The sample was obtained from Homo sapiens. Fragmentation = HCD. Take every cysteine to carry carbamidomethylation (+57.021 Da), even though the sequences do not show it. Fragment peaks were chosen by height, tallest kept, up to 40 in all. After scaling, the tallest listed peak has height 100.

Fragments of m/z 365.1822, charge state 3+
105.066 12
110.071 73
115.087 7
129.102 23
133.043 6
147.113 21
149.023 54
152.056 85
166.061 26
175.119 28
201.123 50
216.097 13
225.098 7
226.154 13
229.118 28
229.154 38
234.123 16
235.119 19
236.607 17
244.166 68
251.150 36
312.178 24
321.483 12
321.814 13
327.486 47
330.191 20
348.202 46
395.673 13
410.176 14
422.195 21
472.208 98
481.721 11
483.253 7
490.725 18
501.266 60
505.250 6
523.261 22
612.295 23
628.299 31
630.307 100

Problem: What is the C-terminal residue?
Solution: Arginine, R.

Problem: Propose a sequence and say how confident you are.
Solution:
1. IHSQGVCHR, 0.99

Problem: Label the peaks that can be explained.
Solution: y3 = 472.208 | Imm-H = 110.071 | y8^3+ = 327.486 | b2 = 251.150 | y5 = 628.299 | y1 = 175.119 | y2 = 312.178 | b5 = 523.261 | y7^2+ = 422.195 | y8^2+ = 490.725 | y3^2+ = 236.607 | internal HSQG = 410.176 | y8-H2O^2+ = 481.721 | b5-H2O = 505.250 | Imm-C(cam) = 133.043